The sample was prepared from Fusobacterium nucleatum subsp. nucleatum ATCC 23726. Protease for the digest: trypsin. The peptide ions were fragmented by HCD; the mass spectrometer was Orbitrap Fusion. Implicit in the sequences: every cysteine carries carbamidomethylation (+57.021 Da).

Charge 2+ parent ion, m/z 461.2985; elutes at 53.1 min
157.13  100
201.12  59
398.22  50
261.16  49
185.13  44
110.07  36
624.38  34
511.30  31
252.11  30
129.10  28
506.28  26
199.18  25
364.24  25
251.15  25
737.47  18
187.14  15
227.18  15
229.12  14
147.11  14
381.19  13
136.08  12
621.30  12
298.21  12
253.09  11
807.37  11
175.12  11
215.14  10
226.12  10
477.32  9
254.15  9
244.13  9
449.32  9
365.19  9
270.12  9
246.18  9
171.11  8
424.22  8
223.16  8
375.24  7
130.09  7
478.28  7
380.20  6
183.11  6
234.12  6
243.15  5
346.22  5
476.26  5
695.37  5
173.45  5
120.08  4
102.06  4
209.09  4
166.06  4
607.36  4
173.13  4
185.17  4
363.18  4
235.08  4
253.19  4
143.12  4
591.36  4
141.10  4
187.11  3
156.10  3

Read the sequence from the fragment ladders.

With a charge of 2+, the precursor at m/z 461.2985 amounts to 920.582 Da as a neutral molecule.

From the C-terminus, the y series, with water plus one proton (19.018) as its origin:
y1 147.11: +128.09 = K
y2 261.16: +114.05 = N
y3 398.22: +137.06 = H
y4 511.30: +113.08 = L/I
y5 624.38: +113.08 = L/I
y6 737.47: +113.09 = L/I
From the final y ion to the full peptide (MH+): 184.12 = possibly A + L/I

b series read N-terminus first; origin at a proton (1.007):
b2 185.13: +184.12 = possibly A + L/I
b3 298.21: +113.08 = L/I

These steps get as far as <184.12>LLLHNK, leaving the gaps open. L = Leu or Ile.

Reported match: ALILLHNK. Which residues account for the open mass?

184.12 = AL (calculated 184.121)
Total: 920.581 Da calculated, 920.582 Da from the precursor.

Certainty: 99%
Ions assigned: {"immonium H": 110.07, "y_1-H2O": 129.10, "y_1-NH3": 130.09, "y_1": 147.11, "a_2": 157.13, "b_2": 185.13, "int(LI-CO)": 199.18, "int(LH-CO)": 223.16, "int(LI)": 227.18, "y_2-H2O": 243.15, "y_2-NH3": 244.13, "int(LH)": 251.15, "int(HN)": 252.11, "y_2": 261.16, "b_3": 298.21, "int(LLH)": 364.24, "int(LHN)": 365.19, "y_3-H2O": 380.20, "y_3-NH3": 381.19, "y_3": 398.22, "int(ILLH)": 477.32, "int(LLHN)": 478.28, "y_4": 511.30, "y_5-NH3": 607.36, "y_5": 624.38, "y_6": 737.47}